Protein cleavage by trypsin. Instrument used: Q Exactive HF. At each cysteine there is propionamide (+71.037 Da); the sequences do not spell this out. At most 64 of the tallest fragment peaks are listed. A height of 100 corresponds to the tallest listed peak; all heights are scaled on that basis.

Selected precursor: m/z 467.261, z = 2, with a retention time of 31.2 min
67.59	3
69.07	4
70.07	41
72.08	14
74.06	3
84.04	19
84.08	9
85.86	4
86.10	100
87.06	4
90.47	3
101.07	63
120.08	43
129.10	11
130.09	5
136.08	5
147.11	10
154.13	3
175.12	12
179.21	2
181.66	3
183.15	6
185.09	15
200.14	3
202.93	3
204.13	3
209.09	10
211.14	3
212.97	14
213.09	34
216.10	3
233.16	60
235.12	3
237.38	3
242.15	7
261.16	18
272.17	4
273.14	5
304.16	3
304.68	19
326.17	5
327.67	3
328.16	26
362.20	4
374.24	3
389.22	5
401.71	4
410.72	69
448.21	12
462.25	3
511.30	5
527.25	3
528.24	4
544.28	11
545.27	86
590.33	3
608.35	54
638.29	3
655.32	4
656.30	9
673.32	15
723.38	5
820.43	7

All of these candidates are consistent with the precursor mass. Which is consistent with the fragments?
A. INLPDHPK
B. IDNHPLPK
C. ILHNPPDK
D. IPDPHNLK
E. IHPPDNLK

D; IPDPHNLK.

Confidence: almost certain, 99%
Assigned peaks: 86.10: immonium L/I; 410.72: y7++; 608.35: y5; 70.07: immonium P; 304.68: y5++; 129.10: y1-H2O; 147.11: y1; 84.08: immonium K-NH3; 820.43: y7; 183.15: a2; 130.09: y1-NH3; 511.30: y4; 723.38: y6; 326.17: b3; 87.06: immonium N; 401.71: y7-H2O++; 362.20: y6++; 211.14: b2; 374.24: y3; 462.25: internal PHNL